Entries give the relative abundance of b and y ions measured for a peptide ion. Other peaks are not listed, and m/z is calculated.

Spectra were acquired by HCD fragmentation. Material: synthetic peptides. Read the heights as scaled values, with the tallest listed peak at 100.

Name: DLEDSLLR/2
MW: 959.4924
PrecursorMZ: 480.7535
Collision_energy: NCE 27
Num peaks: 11
175.1190 8 y1
229.1183 30 b2
288.2030 8 y2
358.1609 3 b3
401.2871 5 y3
423.2400 2 y7^2
473.1878 1 b4
488.3191 20 y4
560.2198 1 b5
603.3461 48 y5
732.3887 100 y6

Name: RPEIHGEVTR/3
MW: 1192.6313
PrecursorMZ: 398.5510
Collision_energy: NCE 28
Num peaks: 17
175.1190 9 y1
254.1611 7 b2
276.1666 4 y2
317.1770 31 b5^2
345.6877 11 b6^2
349.6826 35 y6^2
375.2350 16 y3
383.2037 37 b3
406.2247 15 y7^2
410.2090 18 b7^2
459.7432 3 b8^2
496.2878 60 b4
504.2776 14 y4
519.2723 15 y9^2
561.2991 100 y5
633.3467 4 b5
698.3580 9 y6

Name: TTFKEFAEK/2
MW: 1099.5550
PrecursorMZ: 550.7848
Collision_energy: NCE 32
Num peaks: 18
147.1128 60 y1
203.1026 55 b2
347.1925 19 y3
350.1711 2 b3
376.2029 9 y6^2
413.2107 2 b7^2
449.7371 63 y7^2
478.2660 5 b4
494.2609 34 y4
500.2609 53 y8^2
607.3086 11 b5
623.3035 72 y5
751.3985 69 y6
754.3770 7 b6
825.4141 11 b7
898.4669 100 y7
954.4567 8 b8
999.5146 9 y8